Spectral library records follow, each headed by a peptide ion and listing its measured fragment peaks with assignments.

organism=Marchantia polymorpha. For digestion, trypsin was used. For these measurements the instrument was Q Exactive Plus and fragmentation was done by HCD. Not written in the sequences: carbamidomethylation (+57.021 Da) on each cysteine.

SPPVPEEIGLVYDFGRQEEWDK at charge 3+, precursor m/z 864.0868
110.071	4	?
120.081	8	imm(F)
122.836	5	?
122.892	4	?
129.102	8	y1-H2O
136.076	6	imm(Y)
141.102	4	?
147.112	8	y1
157.097	47	a2
159.091	5	imm(W)
169.097	6	?
169.133	12	internal-PV-CO
173.128	5	?
175.118	6	?
185.092	30	b2
197.128	6	internal-PV
201.123	6	?
210.025	20	?
212.021	7	?
212.040	4	?
215.139	3	?
226.118	6	?
227.102	6	internal-PE
264.133	7	b3-H2O
282.144	29	b3
285.040	5	?
294.181	5	internal-PPV
353.217	12	a4
356.146	10	internal-PEE
363.202	5	b4-H2O
381.212	21	b4
448.217	5	y3
469.229	5	internal-PEEI
525.269	4	?
624.830	5	?
625.339	9	?
625.838	9	?
639.328	5	internal-PEEIGL
737.353	10	?
738.398	4	?
741.341	5	?
835.075	32	y21 3+
871.405	7	y14 2+
897.425	5	?
927.945	5	y15 2+
992.468	6	y16 2+
1032.480	8	?
1032.979	12	?
1056.984	4	y17 2+
1081.569	4	?
1089.511	3	?
1096.514	3	y18-H2O 2+
1105.522	100	y18 2+
1155.052	9	y19 2+
1194.546	6	y9
1203.582	39	y20 2+
1244.556	3	?
1248.630	5	?
1249.672	10	?
1250.668	11	?
1309.567	4	y10
1472.647	6	y11
1571.684	5	y12
1741.808	6	y14
Conf.: 99%

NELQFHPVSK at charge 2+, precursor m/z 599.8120
101.071	36	imm(Q)
102.055	17	imm(E)
110.071	15	imm(H)
113.071	7	?
120.081	11	imm(F)
129.066	7	?
129.102	75	y1-H2O
130.086	17	y1-NH3
133.546	7	?
136.075	20	?
143.118	59	?
147.112	41	y1
159.076	7	?
169.133	6	internal-PV-CO
171.099	8	?
171.112	36	?
175.119	22	?
175.493	6	?
185.055	8	?
197.129	17	internal-PV
199.070	15	?
201.123	10	?
215.139	10	?
216.097	69	a2
216.133	12	y2-H2O
225.123	11	?
226.081	27	b2-H2O
226.118	12	?
228.134	11	?
234.144	37	y2
242.149	13	internal-LQ
244.092	100	b2
299.170	40	?
347.927	7	?
353.179	7	?
354.167	7	?
357.176	37	b3
389.253	10	?
412.255	12	y4-H2O
430.265	94	y4
465.164	10	?
468.205	9	b4-NH3
469.577	7	?
477.292	8	?
477.793	12	?
478.271	22	y8 2+
485.235	6	b4
526.279	11	internal-LQFH
533.785	10	y9-H2O 2+
535.291	7	?
547.782	20	?
549.313	18	y5-H2O
567.321	20	y5
582.291	7	?
591.293	12	?
714.391	48	y6
741.362	8	a6
769.361	11	b6
806.386	7	?
824.440	9	y7-H2O
825.423	23	y7-NH3
842.455	42	y7
955.538	60	y8
1094.559	9	?
Conf.: 99%

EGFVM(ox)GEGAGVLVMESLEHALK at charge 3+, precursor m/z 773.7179
104.053	12	imm(M)
120.080	81	imm(F)
129.102	13	y1-H2O
130.086	7	y1-NH3
147.112	19	y1
166.085	11	?
169.060	7	b2-H2O
185.164	8	internal-VL-CO
187.070	33	b2
205.063	11	internal-M(ox)G
213.158	7	internal-VL
219.148	16	?
247.109	10	internal-VM(ox)
260.195	9	y2
261.089	6	internal-ME
285.154	7	internal-GAGV
288.133	15	?
316.127	15	b3-H2O
331.232	13	y3
334.104	12	internal-M(ox)GE
334.139	48	b3
387.200	40	?
405.212	11	?
415.195	45	b4-H2O
433.216	7	?
443.223	8	?
453.208	10	?
468.290	26	y4
471.217	7	?
525.729	9	?
529.269	18	y9 2+
562.229	19	b5-H2O
578.801	11	y10 2+
584.299	6	?
597.332	18	y5
618.251	10	?
635.344	10	y11 2+
662.670	7	y19 3+
710.416	13	y6
713.397	9	?
713.886	6	?
731.336	7	?
777.416	21	y15 2+
797.447	41	y7
798.466	12	?
830.403	8	?
841.936	6	y16 2+
870.449	50	y17 2+
908.483	8	y8-H2O
911.422	8	?
911.970	13	y18-CH4SO 2+
926.488	53	y8
933.371	9	b10-H2O
943.965	45	y18 2+
951.381	20	b10
993.502	10	y19 2+
1010.491	7	?
1032.443	8	b11-H2O
1050.449	27	b11
1057.528	100	y9
1156.596	59	y10
1163.536	11	b12
1269.679	52	y11
1425.772	15	y13
Conf.: 99%

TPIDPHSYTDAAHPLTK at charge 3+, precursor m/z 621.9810
110.072	48	imm(H)
120.081	11	?
129.102	23	y1-H2O
130.065	14	?
130.086	12	y1-NH3
136.075	24	imm(Y)
147.113	23	y1
155.081	7	?
166.061	8	?
168.076	11	?
171.112	44	a2
175.118	11	?
183.149	28	internal-PI-CO
185.165	11	?
186.087	34	?
195.088	16	?
199.108	31	b2
207.124	8	internal-PH-CO
211.144	13	internal-PI
223.108	7	?
235.118	51	internal-PH
248.160	17	y2
280.645	7	?
281.160	10	?
282.144	15	?
299.171	55	?
312.191	11	b3
326.171	37	internal-PID
365.679	10	b7-H2O 2+
374.683	11	b7 2+
378.662	8	?
424.208	25	?
427.218	45	b4
440.736	14	?
458.297	50	y4
472.736	100	?
500.221	9	?
564.255	10	b10 2+
569.241	7	?
582.292	11	?
588.296	38	y16 3+
595.355	7	y5
613.305	10	?
653.298	8	?
661.826	9	y12-H2O 2+
666.390	7	y6
670.836	24	y12 2+
675.819	10	?
710.354	26	y13-H2O 2+
719.358	80	y13 2+
737.431	13	y7
750.359	14	?
776.870	13	y14 2+
833.408	7	y15 2+
843.361	8	?
847.413	13	?
852.451	10	y8
880.464	41	?
881.936	8	y16 2+
882.438	10	y16 2+ M+1
944.463	62	?
953.498	17	y9
1116.569	11	y10
1203.590	25	y11
Conf.: 99%